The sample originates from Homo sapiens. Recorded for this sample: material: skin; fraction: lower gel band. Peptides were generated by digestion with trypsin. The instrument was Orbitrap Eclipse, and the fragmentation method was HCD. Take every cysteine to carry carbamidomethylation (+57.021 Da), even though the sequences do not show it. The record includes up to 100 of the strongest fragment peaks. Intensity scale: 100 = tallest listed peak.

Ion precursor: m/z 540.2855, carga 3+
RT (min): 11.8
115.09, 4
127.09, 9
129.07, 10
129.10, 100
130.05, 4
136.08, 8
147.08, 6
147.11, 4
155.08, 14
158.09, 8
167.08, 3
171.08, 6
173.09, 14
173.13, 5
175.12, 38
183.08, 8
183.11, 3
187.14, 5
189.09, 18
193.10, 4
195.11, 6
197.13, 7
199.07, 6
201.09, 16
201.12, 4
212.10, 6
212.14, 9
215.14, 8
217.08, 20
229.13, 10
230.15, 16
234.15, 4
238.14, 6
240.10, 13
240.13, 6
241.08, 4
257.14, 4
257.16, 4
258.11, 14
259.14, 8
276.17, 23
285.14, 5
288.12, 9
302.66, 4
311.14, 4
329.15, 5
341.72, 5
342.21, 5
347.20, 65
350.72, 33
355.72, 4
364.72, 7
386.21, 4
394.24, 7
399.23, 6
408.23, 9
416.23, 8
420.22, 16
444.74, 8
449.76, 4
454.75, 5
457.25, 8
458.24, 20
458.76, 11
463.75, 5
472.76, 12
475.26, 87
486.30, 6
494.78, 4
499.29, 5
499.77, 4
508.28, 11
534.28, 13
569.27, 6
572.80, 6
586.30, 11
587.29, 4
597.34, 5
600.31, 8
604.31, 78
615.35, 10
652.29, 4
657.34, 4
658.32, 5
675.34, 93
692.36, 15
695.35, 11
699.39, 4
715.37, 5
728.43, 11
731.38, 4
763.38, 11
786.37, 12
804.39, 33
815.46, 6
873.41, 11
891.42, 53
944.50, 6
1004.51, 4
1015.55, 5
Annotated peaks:
175.12: y1
276.17: y2
347.20: y3
475.26: y4
238.14: y4++
604.31: y5
302.66: y5++
675.34: y6
804.39: y7
891.42: y8
1004.51: y9
695.35: y12++
230.15: b2
486.30: b4
615.35: b5
728.43: b6
364.72: b6++
815.46: b7
408.23: b7++
944.50: b8
472.76: b8++
1015.55: b9
508.28: b9++
572.80: b10++
158.09: y1-NH3
259.14: y2-NH3
457.25: y4-H2O
458.24: y4-NH3
229.13: y4-H2O++
586.30: y5-H2O
657.34: y6-H2O
658.32: y6-NH3
786.37: y7-H2O
873.41: y8-H2O
212.14: b2-H2O
597.34: b5-H2O
355.72: b6-H2O++
399.23: b7-H2O++
463.75: b8-H2O++
534.28: prec-H2O+++
155.08: int(AT-H2O)
173.09: int(AT)
173.13: int(LS-CO)
183.08: int(EA-H2O)
183.11: int(LS-H2O)
189.09: int(SE-CO)
199.07: int(SE-H2O)
201.09: int(EA)
201.12: int(LS)
217.08: int(SE)
240.10: int(QE-H2O)
257.16: int(KQ)
258.11: int(QE)
288.12: int(SEA)
311.14: int(AEQ-H2O)
329.15: int(AEQ)
386.21: int(KQE)
499.29: int(KQEL)
Hits:
1. TKKQELSEAEQATR (0.95)
Elemental formula: C66H115N21O26 | Share of listed intensity explained: 70% | Bond coverage: 11 of 13 | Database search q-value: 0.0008 | Species: Homo sapiens | Observed mass: 1617.835 Da | Order not shown by the fragments: T1-K2, K3-Q4